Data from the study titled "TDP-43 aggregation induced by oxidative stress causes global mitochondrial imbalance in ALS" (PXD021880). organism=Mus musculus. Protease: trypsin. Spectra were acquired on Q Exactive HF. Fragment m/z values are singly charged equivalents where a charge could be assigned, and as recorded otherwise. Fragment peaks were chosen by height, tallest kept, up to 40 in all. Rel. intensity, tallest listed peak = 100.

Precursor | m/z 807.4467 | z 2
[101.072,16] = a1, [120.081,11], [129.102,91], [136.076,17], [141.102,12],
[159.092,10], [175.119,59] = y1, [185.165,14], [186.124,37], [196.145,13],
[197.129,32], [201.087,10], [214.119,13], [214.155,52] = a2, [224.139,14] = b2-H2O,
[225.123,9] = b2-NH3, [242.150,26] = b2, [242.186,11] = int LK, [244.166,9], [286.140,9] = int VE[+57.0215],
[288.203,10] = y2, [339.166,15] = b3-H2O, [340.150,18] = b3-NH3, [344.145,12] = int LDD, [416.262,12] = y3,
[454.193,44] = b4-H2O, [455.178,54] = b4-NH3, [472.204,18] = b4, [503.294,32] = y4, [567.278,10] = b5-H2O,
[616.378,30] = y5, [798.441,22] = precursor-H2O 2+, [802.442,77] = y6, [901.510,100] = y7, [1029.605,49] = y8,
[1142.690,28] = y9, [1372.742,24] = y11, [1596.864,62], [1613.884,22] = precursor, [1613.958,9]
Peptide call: QLDDLKVE[+57.0215]LSQLR
Reliability: 90%
Lower-ranked matches: none in contention
Modified residues: carbamidomethylation on E8; Chemical formula: C69H120N20O24; Monoisotopic mass: 1612.8784 Da; Error: +0.3 ppm; Bonds covered: 10 of 12; Protein's organism: Mus musculus; Stretches of unproven order: Q1-L2